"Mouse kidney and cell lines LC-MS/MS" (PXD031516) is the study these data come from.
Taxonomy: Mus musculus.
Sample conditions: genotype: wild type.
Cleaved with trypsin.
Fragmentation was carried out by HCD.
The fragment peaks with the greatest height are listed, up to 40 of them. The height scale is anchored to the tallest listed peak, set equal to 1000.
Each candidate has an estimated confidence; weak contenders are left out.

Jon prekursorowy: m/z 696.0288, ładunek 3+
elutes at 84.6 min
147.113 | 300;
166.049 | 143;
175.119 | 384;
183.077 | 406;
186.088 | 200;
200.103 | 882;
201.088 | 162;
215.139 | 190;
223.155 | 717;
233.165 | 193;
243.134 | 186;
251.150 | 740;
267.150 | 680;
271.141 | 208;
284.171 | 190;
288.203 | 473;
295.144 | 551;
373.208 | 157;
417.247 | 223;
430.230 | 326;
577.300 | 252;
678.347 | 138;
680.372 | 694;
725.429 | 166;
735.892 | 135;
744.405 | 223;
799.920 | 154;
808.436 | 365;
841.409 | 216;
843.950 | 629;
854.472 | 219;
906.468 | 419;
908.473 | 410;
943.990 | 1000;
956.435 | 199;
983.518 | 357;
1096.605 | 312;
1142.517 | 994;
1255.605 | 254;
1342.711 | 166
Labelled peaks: 175.12 is y1, 183.08 is b2-17, 200.10 is b2, 201.09 is internal AE, 215.14 is internal TL, 243.13 is internal EL, 271.14 is b3, 288.20 is y2, 417.25 is y3, 680.37 is y11^2+, 735.89 is y12-17^2+, 744.41 is y12^2+, 799.92 is y13-17^2+, 808.44 is y13^2+, 843.95 is y14^2+, 908.47 is y15^2+, 943.99 is y16^2+, 1342.71 is y11-17
Top hit: AQAEAQQPVFNTLRDELR
Probability correct: 0.99
Also possible: none close
Modified residues: none
Chemical formula: C89H144N28O30
Calculated monoisotopic mass: 2085.0603 Da
Precursor mass error: +2.0 ppm
From protein: Plectin (Plec, Q9QXS1)
Position in protein: 1282-1299
Taxon: Mus musculus
Stretches of unproven order: A1-Q2, P8-D15
Further peaks fit a co-eluting peptide: HLWDYTFGPEK (2+, m/z 696.83): 147.11 is y1, 251.15 is b2, 373.21 is y3, 430.23 is y4, 577.30 is y5, 678.35 is y6, 841.41 is y7, 956.44 is y8, 1142.52 is y9, 1255.61 is y10